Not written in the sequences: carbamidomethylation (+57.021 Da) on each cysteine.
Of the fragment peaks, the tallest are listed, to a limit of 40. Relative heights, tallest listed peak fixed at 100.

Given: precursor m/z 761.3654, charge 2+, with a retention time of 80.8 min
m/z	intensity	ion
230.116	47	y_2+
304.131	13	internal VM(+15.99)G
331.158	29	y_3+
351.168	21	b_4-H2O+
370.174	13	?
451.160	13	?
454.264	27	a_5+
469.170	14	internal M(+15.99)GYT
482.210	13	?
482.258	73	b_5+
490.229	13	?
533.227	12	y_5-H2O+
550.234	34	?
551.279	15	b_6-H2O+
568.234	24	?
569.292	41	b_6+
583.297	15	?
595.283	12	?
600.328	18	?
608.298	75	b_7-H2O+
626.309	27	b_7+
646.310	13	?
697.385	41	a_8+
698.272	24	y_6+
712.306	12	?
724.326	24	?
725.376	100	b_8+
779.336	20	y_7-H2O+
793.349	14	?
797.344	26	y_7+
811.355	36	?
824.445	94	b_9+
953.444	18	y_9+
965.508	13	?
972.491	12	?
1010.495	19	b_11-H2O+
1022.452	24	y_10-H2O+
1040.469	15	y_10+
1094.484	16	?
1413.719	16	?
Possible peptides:
1) (-17.03)-QLSGLSGVVM(+15.99)GYTPN (firm)
Calculated monoisotopic mass: 1520.7181 Da
Matched intensity: 71%
Backbone bonds with an ion: 7 of 14
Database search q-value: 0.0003
Protein's organism: Escherichia coli

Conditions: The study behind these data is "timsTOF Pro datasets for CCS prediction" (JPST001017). The sample is from Escherichia coli. Tryptic digest of Escherichia coli proteins was fractionated by strong cation exchange (SCX) StageTips and measured on a trapped ion mobility instrument. The data serve to test a model that predicts peptide collision cross section (CCS) values. Sample conditions: run type: fraction series; extract: tryptic digest, SCX StageTip fractionation; fraction: SCX fraction 1. The enzyme used for digestion was trypsin. The mass spectrometer used for acquisition was timsTOF Pro.